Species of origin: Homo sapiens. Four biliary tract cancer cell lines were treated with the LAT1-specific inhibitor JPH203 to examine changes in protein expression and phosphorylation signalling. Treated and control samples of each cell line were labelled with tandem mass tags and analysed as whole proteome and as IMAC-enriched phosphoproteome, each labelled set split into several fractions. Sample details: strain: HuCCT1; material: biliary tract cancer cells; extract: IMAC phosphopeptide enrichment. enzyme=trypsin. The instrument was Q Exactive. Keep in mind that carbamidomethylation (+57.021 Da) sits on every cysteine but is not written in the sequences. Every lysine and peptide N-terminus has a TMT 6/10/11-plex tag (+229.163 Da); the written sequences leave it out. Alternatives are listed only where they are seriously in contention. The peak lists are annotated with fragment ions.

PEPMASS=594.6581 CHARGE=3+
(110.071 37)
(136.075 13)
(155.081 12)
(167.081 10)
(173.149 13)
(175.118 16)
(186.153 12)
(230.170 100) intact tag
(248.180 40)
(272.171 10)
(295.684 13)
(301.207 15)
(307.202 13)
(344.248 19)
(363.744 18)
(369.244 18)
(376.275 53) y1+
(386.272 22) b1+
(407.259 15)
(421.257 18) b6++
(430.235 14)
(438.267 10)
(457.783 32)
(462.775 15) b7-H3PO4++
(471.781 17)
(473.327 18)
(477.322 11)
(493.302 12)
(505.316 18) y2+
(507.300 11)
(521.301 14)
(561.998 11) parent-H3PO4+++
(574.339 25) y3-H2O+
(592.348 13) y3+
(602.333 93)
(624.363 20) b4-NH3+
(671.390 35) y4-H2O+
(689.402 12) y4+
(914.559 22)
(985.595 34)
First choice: RPASLST(ph)APSEK
Assignment confidence: moderate
Close rivals: RPASLSTAPS(ph)EK [very low]; RPASLS(ph)TAPSEK [very low]
The doubt is over which residue is modified.
Organism: Homo sapiens
Observed mass: 1780.952 Da